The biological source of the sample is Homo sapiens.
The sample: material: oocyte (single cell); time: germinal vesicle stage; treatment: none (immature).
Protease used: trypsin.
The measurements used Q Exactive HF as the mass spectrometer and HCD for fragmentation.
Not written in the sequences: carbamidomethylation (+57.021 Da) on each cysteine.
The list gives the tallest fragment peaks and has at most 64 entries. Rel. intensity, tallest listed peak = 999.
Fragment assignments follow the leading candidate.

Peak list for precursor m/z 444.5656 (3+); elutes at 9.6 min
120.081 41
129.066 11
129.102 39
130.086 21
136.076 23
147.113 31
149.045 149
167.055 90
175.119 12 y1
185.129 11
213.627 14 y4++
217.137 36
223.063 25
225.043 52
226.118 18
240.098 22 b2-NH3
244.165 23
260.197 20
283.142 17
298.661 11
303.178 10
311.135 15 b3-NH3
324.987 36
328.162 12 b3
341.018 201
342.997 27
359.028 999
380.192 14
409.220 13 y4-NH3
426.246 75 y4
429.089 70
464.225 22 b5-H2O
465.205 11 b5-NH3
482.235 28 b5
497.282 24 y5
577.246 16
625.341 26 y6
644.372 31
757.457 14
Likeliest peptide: QQAPGPQQAPGPR (90%)
Modifications: none
Calculated mass: 1330.6742 Da
Mass error: +0.6 ppm
Matched intensity: 12%
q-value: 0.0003
Source protein: Y-box-binding protein 2 (YBX2, Q9Y2T7)
Protein's organism: Homo sapiens
Precursor neutral mass: 1330.675 Da
Stretches of unproven order: Q1-A3, P4-G5, P6-Q7, P10-P12